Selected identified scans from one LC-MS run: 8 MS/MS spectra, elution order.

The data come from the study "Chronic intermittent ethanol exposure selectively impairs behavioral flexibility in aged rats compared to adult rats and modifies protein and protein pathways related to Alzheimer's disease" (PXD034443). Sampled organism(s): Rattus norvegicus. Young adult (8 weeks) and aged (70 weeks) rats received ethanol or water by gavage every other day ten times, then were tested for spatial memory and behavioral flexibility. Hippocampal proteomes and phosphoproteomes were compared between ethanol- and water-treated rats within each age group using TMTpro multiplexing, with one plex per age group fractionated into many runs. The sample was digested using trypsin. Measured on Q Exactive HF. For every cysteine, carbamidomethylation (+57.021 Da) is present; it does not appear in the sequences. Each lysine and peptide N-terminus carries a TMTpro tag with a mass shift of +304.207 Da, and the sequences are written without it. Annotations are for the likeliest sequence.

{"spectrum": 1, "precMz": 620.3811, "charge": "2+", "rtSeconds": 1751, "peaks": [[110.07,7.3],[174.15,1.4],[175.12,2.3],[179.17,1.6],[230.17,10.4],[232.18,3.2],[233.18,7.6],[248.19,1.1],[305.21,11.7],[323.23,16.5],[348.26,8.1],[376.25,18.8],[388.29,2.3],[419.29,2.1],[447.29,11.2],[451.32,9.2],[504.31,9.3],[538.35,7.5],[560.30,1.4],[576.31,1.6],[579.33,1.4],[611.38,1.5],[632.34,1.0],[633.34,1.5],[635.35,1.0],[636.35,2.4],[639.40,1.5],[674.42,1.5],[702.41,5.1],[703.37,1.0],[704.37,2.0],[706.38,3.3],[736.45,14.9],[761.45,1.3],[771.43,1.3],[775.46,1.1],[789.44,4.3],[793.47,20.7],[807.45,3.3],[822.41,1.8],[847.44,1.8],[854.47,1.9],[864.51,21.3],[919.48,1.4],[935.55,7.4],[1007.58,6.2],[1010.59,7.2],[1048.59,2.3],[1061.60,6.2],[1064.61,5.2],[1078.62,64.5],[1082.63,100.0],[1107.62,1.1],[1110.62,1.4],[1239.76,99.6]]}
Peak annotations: {"intact tag": 305.21, "a1": 348.26, "b1": 376.25, "a2": 419.29, "b2": 447.29, "y1": 451.32, "b3": 504.31, "y2": 538.35, "precursor-H2O²⁺": 611.38, "y3": 639.40, "a5": 674.42, "b5": 702.41, "y4": 736.45, "a6": 761.45, "b6-H2O": 771.43, "y5-H2O": 775.46, "b6": 789.44, "y5": 793.47, "y6": 864.51, "precursor": 1239.76}
Ranked matches:
#1 AAGPTSK 0.99
Modified residues: only the fixed ones | Error: -0.3 ppm | Share of listed intensity explained: 47% | Order not shown by the fragments: none

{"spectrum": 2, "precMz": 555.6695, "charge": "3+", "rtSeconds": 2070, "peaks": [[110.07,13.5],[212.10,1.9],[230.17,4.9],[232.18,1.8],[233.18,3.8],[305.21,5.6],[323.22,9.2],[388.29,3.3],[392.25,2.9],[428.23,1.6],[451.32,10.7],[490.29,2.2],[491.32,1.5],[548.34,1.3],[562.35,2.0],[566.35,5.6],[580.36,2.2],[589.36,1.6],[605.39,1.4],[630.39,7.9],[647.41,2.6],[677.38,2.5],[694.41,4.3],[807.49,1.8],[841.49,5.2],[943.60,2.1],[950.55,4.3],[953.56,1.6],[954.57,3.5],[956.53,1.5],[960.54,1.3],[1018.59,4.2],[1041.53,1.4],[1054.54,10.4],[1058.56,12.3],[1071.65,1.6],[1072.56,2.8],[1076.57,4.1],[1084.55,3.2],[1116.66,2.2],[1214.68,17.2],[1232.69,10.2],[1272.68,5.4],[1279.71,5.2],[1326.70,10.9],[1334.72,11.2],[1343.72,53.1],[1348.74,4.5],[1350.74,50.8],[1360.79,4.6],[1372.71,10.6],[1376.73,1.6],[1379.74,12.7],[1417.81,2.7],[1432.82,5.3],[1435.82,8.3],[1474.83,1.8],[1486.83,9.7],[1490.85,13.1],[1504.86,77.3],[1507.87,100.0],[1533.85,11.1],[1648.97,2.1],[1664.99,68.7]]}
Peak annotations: {"intact tag": 305.21, "b1": 392.25, "y1": 451.32, "b2": 491.32, "y2-H2O": 548.34, "y2": 566.35, "b3-NH3": 630.39, "b3": 647.41, "y3-NH3": 677.38, "y3": 694.41, "y4": 807.49, "b5-NH3": 841.49, "b6-NH3": 954.57, "y6": 1018.59, "b8": 1214.68, "precursor": 1664.99}
Ranked matches:
#1 SVRPNLQDK 0.90
Modified residues: only the fixed ones | Error: +0.0 ppm | Share of listed intensity explained: 22% | Protein's organism: Rattus norvegicus | Order not shown by the fragments: P4-N5

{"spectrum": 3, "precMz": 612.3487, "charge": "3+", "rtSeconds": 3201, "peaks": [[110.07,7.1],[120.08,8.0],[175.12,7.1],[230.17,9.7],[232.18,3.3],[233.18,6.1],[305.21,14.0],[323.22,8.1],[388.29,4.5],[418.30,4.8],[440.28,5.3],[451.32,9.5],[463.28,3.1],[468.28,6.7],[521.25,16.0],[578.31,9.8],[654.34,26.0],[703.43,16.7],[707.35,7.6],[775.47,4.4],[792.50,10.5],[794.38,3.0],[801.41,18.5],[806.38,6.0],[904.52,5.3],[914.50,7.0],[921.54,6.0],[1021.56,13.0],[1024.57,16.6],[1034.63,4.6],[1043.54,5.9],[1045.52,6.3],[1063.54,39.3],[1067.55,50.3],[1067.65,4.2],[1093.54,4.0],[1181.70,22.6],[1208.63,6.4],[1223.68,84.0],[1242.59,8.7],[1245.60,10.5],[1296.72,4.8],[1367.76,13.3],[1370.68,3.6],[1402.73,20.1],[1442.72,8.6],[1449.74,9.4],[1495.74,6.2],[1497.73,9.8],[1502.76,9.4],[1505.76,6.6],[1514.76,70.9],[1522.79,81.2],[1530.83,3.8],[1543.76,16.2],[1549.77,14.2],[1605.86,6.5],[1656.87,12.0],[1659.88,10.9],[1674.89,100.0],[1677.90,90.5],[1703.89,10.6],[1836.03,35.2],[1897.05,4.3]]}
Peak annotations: {"imm(F)": 120.08, "intact tag": 305.21, "a1": 440.28, "y1": 451.32, "b1": 468.28, "b3": 654.34, "y4-NH3": 775.47, "y4": 792.50, "b4": 801.41, "y5-NH3": 904.52, "b5": 914.50, "y5": 921.54, "y6": 1034.63, "b6": 1043.54, "y7": 1181.70, "y8": 1296.72, "y9": 1367.76}
Ranked matches:
#1 YADFIEANRK 0.90
Modified residues: only the fixed ones | Error: +0.5 ppm | Share of listed intensity explained: 16% | Order not shown by the fragments: A7-R9

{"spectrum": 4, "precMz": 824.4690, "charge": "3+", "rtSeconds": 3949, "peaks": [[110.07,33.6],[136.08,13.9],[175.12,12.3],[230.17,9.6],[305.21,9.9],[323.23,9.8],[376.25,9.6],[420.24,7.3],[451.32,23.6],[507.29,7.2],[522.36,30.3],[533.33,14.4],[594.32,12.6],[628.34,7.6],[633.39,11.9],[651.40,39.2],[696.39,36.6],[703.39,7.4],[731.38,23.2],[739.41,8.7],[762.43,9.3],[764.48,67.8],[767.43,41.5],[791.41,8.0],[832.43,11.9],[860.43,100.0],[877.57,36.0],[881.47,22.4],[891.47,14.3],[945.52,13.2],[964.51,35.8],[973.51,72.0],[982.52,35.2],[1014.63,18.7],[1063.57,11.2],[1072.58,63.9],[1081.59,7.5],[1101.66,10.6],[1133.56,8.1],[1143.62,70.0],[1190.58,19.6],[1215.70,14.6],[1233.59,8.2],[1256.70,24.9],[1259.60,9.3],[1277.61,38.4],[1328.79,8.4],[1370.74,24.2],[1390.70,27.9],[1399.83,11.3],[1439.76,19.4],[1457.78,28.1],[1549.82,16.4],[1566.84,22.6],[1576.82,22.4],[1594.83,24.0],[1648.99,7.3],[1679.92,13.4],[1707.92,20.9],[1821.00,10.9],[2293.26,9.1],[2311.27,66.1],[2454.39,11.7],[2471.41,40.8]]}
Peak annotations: {"imm(H)": 110.07, "intact tag": 305.21, "b1": 376.25, "y1": 451.32, "b2": 507.29, "y2": 522.36, "b3": 594.32, "y3-H2O": 633.39, "y3": 651.40, "a4": 703.39, "b4": 731.38, "y4": 764.48, "a5": 832.43, "b5": 860.43, "y5": 877.57, "a6": 945.52, "b6": 973.51, "y6": 1014.63, "b7": 1072.58, "y7": 1101.66, "b8": 1143.62, "y8": 1215.70, "b9": 1256.70, "y9": 1328.79, "b10": 1370.74, "y10": 1399.83, "b11-H2O": 1439.76, "b11": 1457.78, "a12": 1566.84, "b12-H2O": 1576.82, "b12": 1594.83, "a13": 1679.92, "b13": 1707.92, "b14": 1821.00, "precursor": 2471.41}
Ranked matches:
#1 AMSHEIVALNSHLLEAK 0.99
Modified residues: only the fixed ones | Error: -0.5 ppm | Share of listed intensity explained: 65% | Protein's organism: Rattus norvegicus | Order not shown by the fragments: none

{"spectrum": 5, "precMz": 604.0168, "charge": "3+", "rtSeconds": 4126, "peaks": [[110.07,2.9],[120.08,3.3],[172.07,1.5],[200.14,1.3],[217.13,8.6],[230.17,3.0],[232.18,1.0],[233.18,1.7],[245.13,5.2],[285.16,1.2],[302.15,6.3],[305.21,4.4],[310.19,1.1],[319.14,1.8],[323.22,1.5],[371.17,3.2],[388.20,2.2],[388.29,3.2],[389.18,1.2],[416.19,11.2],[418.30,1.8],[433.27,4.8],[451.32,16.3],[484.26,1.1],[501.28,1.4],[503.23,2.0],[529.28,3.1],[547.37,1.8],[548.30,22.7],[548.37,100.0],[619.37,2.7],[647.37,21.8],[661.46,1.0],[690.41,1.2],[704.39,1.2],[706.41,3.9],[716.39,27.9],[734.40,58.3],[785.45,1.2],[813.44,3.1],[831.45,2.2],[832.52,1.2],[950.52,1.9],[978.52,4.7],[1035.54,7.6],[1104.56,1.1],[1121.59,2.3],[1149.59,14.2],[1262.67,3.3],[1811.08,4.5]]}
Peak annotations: {"imm(F)": 120.08, "int GN": 172.07, "int PF-CO": 217.13, "int PF": 245.13, "int GNI": 285.16, "int PFG": 302.15, "intact tag": 305.21, "int FGN": 319.14, "int SPFG": 389.18, "int PFGN": 416.19, "b1": 433.27, "y1": 451.32, "int PFGNI": 529.28, "b2": 548.30, "y2": 548.37, "a3": 619.37, "b3": 647.37, "y3": 661.46, "a4": 706.41, "b4-H2O": 716.39, "b4": 734.40, "b5-H2O": 813.44, "b5": 831.45, "y5": 832.52, "a6": 950.52, "b6": 978.52, "b7": 1035.54, "a8": 1121.59, "b8": 1149.59, "b9": 1262.67}
Ranked matches:
#1 QDVSPFGNIPK 0.99
Modified residues: only the fixed ones | Error: +0.2 ppm | Share of listed intensity explained: 90% | Protein's organism: Rattus norvegicus | Order not shown by the fragments: none

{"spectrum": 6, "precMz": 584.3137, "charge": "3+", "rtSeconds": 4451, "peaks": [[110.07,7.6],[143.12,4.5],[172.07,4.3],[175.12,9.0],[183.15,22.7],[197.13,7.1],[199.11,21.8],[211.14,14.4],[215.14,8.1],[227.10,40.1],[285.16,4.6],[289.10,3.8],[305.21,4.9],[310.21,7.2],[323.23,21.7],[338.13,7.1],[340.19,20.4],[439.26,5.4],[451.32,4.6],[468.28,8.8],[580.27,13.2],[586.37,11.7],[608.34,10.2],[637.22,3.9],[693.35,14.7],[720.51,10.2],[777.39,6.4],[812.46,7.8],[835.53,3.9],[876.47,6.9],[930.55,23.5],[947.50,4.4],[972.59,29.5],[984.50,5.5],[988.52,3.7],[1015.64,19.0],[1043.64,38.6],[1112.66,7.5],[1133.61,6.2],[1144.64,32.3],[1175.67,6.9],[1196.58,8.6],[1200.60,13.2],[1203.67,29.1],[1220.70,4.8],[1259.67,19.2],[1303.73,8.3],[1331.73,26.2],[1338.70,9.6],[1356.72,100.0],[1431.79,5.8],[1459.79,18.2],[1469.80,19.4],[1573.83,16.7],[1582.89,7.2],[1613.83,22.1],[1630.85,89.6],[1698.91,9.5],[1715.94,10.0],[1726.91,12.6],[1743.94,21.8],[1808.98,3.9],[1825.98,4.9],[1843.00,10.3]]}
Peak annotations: {"y1": 175.12, "intact tag": 305.21, "b2": 580.27, "b3": 693.35}
Ranked matches:
#1 DCILAVACQQLR 0.85
Modified residues: only the fixed ones | Error: +0.1 ppm | Share of listed intensity explained: 4% | Protein's organism: Rattus norvegicus | Order not shown by the fragments: D1-C2, L4-L11

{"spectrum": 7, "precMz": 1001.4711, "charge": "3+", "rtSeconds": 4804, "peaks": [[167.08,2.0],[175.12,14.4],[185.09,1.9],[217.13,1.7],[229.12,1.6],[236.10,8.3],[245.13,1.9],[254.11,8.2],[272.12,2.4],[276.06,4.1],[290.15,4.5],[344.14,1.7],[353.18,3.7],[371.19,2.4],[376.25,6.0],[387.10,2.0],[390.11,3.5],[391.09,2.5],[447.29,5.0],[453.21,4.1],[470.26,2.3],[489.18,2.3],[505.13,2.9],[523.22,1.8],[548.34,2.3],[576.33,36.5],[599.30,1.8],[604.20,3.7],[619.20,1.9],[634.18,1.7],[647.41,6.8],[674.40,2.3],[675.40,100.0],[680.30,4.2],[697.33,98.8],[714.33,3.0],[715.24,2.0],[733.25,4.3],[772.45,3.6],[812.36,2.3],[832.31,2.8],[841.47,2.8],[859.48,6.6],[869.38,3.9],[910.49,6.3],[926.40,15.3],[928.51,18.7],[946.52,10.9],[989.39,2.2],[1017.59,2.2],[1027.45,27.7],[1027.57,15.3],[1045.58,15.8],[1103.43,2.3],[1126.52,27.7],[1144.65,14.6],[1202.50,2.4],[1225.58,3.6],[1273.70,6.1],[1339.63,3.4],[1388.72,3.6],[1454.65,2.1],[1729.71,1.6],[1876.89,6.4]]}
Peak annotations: {"int PS-H2O": 167.08, "y1": 175.12, "int PS": 185.09, "int PF-CO": 217.13, "int EV": 229.12, "int PF": 245.13, "int DC": 276.06, "y2": 290.15, "int VED": 344.14, "int VPSS": 371.19, "b1": 376.25, "int CDN": 390.11, "int DCD": 391.09, "b2": 447.29, "y3": 453.21, "int PSSVV": 470.26, "int CDNV": 489.18, "int DCDN": 505.13, "int DPFY": 523.22, "a3": 548.34, "b3": 576.33, "int PSSVVE": 599.30, "a4": 647.41, "b4": 675.40, "y5-NH3": 680.30, "y5": 697.33, "b5": 772.45, "y6": 812.36, "b6-H2O": 841.47, "b6": 859.48, "y7": 869.38, "y8": 926.40, "b7-H2O": 928.51, "b7": 946.52, "a8": 1017.59, "y9": 1027.45, "b8-H2O": 1027.57, "b8": 1045.58, "y10": 1126.52, "b9": 1144.65, "y11": 1225.58, "b10": 1273.70, "y12": 1339.63, "b11": 1388.72, "y13": 1454.65, "y15": 1729.71, "b15": 1876.89}
Ranked matches:
#1 AAEVPSSVVEDCDNVVTGGDPFYDR 0.99
Modified residues: only the fixed ones | Error: -0.7 ppm | Share of listed intensity explained: 90% | Protein's organism: Rattus norvegicus | Order not shown by the fragments: P21-F22

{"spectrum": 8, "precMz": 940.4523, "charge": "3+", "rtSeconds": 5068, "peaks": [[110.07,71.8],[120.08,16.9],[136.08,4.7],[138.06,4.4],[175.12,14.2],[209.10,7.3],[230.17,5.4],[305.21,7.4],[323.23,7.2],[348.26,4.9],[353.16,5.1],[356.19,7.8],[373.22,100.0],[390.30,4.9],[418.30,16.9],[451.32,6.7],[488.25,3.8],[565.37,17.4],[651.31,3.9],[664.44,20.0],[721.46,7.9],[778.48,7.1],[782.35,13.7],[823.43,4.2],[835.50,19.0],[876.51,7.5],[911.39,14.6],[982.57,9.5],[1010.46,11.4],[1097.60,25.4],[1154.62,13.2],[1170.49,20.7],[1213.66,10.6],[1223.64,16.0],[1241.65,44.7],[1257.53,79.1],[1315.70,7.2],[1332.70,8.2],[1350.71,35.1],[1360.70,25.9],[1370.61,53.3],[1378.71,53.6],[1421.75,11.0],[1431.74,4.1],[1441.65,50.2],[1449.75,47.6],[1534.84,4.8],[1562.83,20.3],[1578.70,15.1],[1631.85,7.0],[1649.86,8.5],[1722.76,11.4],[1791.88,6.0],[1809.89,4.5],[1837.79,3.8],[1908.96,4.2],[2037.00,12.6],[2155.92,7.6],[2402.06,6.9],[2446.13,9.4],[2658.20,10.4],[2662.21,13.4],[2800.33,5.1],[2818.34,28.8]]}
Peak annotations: {"imm(H)": 110.07, "imm(F)": 120.08, "imm(Y)": 136.08, "y1": 175.12, "int HA": 209.10, "intact tag": 305.21, "int GSHA": 353.16, "y3-NH3": 356.19, "y3": 373.22, "a1": 390.30, "b1": 418.30, "y4": 488.25, "b2": 565.37, "y5": 651.31, "b3": 664.44, "b4": 721.46, "b5": 778.48, "y6": 782.35, "b6": 835.50, "y7": 911.39, "b7": 982.57, "y8": 1010.46, "b8": 1097.60, "b9": 1154.62, "y9": 1170.49, "a10": 1213.66, "b10-H2O": 1223.64, "b10": 1241.65, "y10": 1257.53, "a11": 1350.71, "b11-H2O": 1360.70, "y11": 1370.61, "b11": 1378.71, "a12": 1421.75, "b12-H2O": 1431.74, "y12": 1441.65, "b12": 1449.75, "a13": 1534.84, "b13": 1562.83, "y13": 1578.70, "b14-H2O": 1631.85, "b14": 1649.86, "y15": 1722.76, "b15-H2O": 1791.88, "b15": 1809.89, "y16": 1837.79, "b16": 1908.96, "y20": 2155.92, "y22": 2402.06}
Ranked matches:
#1 LFVGGGFDGSHAISCVEMYDPTR 0.99
Modified residues: only the fixed ones | Error: -1.0 ppm | Share of listed intensity explained: 88% | Order not shown by the fragments: P21-T22